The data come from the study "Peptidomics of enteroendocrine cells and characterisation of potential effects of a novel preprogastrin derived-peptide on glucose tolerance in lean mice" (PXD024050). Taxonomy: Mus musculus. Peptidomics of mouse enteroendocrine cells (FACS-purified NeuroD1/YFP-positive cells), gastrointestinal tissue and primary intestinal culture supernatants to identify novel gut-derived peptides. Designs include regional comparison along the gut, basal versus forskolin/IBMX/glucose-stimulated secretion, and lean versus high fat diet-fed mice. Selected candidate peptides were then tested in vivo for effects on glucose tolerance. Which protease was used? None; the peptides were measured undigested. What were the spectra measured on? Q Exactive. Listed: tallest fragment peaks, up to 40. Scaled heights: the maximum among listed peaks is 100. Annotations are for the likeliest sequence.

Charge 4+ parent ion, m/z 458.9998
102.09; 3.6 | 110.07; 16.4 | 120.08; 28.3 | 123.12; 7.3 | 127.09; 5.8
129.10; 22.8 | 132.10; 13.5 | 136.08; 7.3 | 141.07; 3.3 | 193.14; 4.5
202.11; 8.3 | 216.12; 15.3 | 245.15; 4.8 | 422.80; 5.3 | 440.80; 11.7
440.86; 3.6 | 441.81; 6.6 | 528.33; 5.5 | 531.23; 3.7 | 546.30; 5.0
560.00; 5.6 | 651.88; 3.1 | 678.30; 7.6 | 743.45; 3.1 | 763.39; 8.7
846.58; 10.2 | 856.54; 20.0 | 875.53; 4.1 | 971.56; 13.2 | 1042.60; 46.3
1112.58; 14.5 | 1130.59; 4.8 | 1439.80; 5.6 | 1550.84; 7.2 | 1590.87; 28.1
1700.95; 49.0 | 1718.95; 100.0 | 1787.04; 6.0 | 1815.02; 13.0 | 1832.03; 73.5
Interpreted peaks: 110.07 imm. H, 120.08 imm. F, 141.07 a2, 528.33 y4, 531.23 b5, 651.88 y11++, 678.30 b6, 743.45 y6, 856.54 y7, 971.56 y8, 1042.60 y9, 1439.80 y12, 1550.84 y13-NH3
Best hit: (-17.03)-QGPQHFIADLSKKQRP
Confidence: 99%
Elemental formula: C82H129N25O23 | Theoretical neutral mass: 1831.9693 Da | Precursor error: +0.4 ppm | Intensity explained: 27% | Bond coverage: 8 of 15 | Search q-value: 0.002 | Species: Mus musculus | Measured neutral mass: 1831.970 Da | Residues the ladder does not order: Q1-Q4, S11-K12, K13-P16